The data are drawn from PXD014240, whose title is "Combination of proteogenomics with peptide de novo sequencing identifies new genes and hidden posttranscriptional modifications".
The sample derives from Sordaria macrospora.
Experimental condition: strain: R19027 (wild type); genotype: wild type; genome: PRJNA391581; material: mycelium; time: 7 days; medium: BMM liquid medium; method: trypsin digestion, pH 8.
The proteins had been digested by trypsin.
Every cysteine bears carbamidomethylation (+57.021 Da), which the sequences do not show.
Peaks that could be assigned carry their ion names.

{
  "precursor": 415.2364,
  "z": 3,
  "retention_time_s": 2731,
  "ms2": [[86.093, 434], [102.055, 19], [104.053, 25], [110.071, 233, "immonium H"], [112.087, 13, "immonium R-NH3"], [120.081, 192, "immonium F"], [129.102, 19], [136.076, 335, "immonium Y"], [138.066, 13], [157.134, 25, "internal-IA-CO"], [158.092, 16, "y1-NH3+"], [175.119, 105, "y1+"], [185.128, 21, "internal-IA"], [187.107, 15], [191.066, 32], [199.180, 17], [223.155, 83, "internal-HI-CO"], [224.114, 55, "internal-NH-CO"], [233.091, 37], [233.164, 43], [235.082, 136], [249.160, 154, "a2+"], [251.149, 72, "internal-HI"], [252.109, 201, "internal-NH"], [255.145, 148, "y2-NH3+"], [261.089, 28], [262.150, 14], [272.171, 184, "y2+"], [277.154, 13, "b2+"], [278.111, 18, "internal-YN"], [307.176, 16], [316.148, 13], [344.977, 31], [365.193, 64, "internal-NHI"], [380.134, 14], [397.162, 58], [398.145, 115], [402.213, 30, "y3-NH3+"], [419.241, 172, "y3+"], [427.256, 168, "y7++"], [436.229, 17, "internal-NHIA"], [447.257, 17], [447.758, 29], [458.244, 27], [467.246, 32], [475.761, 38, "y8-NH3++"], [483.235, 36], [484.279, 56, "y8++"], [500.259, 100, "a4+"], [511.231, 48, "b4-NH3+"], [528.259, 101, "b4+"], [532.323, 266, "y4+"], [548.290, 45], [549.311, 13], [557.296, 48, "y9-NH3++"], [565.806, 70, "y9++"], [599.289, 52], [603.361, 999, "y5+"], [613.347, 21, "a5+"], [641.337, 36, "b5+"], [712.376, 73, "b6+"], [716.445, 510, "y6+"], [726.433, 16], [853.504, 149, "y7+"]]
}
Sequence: LYNHIALFPR [0.99]
Calculated monoisotopic mass: 1242.6873 Da
Share of listed intensity explained: 78%
Backbone bonds with an ion: 9 of 9
Protein: leucine--tRNA ligase (SMACR_08166, A0A8S8ZKG9)
Position in protein: 731-740
Peptide ends: one end was not made by the enzyme
Residues the ladder does not order: none